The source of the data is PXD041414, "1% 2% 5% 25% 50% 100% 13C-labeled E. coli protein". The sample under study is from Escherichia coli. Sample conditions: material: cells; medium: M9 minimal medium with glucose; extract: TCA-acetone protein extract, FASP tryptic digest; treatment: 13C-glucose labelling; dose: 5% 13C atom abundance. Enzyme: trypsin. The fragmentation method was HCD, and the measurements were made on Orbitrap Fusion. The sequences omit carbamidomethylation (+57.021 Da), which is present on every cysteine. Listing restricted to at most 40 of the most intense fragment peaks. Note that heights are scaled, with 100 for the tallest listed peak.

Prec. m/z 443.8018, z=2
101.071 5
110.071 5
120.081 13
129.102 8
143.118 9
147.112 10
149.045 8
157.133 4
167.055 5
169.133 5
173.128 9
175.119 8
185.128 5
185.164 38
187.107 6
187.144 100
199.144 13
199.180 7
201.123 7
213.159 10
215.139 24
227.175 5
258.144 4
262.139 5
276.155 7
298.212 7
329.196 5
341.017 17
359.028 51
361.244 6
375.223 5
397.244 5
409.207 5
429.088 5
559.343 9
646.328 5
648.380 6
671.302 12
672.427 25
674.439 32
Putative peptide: VISIITLK
How sure: 90%
Chemical formula: C42H79N9O11
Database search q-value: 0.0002
From protein: Orotate phosphoribosyltransferase (pyrE, Q8XD99)
Position in protein: 178-185
Protein's organism: Escherichia coli
Precursor neutral mass: 885.589 Da
Ion assignments: 185.164 a2; 674.439 y6; 147.112 y1; 213.159 b2; 129.102 y1-H2O; 361.244 y3